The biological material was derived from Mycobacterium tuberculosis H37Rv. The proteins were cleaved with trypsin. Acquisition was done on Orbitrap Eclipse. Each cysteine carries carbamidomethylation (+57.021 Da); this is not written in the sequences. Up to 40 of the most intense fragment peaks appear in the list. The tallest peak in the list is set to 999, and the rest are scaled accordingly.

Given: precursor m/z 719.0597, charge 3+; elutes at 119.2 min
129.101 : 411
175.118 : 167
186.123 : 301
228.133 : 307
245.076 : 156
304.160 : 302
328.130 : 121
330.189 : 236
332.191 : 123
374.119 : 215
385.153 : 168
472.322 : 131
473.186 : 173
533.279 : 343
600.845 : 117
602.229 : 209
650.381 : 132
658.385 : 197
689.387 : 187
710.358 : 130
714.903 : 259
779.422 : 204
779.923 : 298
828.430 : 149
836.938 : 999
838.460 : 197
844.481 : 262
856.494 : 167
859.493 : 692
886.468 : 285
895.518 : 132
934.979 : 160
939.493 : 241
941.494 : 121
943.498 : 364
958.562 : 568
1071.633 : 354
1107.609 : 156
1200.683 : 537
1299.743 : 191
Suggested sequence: GVINVN(deam)EEVEIVGIRPSTTK [almost certain]
Theoretical neutral mass: 2154.1532 Da; Protein's organism: Mycobacterium tuberculosis; Measured neutral mass: 2154.157 Da; Residues the ladder does not order: G1-I3, G13-I14, R15-K20
Marked peaks:
129.101 : 411 a2
175.118 : 167 ?
186.123 : 301 ?
228.133 : 307 internal IN
245.076 : 156 internal N(deam)E
304.160 : 302 ?
328.130 : 121 ?
330.189 : 236 ?
332.191 : 123 ?
374.119 : 215 internal N(deam)EE
385.153 : 168 ?
472.322 : 131 ?
473.186 : 173 internal VN(deam)EE
533.279 : 343 ?
600.845 : 117 y11++
602.229 : 209 ?
650.381 : 132 y12++
658.385 : 197 ?
689.387 : 187 y6
710.358 : 130 ?
714.903 : 259 y13++
779.422 : 204 y14++
779.923 : 298 y14++ M+1
828.430 : 149 y15-NH3++
836.938 : 999 y15++
838.460 : 197 ?
844.481 : 262 ?
856.494 : 167 ?
859.493 : 692 y8
886.468 : 285 y16++
895.518 : 132 ?
934.979 : 160 y17-NH3++
939.493 : 241 ?
941.494 : 121 ?
943.498 : 364 y17++
958.562 : 568 y9
1071.633 : 354 y10
1107.609 : 156 ?
1200.683 : 537 y11
1299.743 : 191 y12